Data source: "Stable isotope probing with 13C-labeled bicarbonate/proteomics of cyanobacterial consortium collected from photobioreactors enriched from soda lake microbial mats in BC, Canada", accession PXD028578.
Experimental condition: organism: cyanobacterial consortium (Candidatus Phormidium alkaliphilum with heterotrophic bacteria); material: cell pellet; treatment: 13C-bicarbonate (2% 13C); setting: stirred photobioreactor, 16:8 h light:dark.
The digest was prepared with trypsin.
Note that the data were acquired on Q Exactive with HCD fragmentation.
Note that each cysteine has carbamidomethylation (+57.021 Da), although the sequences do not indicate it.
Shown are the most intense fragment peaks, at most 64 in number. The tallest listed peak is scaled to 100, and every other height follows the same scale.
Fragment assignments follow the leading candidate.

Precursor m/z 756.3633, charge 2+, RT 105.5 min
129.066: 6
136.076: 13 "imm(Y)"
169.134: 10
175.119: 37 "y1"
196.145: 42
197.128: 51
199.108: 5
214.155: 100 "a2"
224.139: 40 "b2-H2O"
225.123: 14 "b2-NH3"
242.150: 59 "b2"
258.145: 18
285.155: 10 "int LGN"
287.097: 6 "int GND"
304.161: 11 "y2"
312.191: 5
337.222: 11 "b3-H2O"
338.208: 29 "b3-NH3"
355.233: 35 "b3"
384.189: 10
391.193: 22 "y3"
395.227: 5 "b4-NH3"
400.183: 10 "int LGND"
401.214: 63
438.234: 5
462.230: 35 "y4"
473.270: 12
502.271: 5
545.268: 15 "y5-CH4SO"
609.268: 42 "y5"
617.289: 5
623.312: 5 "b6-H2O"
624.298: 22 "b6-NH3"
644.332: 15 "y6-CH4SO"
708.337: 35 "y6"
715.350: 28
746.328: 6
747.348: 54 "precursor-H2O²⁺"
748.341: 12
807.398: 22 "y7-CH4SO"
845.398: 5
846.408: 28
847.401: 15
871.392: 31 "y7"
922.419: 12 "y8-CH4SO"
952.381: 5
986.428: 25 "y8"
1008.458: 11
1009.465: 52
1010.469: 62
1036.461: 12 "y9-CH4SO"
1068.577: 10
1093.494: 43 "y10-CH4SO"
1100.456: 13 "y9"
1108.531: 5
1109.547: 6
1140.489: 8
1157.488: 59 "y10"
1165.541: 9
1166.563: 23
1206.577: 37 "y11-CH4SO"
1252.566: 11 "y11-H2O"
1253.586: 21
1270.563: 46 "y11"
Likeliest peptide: QLLGNDYVM[Oxidation]ASER - very high
Modifications: oxidation on M9
Theoretical neutral mass: 1510.7086 Da
Matched intensity: 63%
Measured neutral mass: 1510.712 Da
Apparently also in the isolation window: SGLSGVYVETDPER, 2+, precursor 754.86. Ions: b3 258.145, y3 401.214, y5 617.289, y6 746.328, y7 845.398, y8 1008.458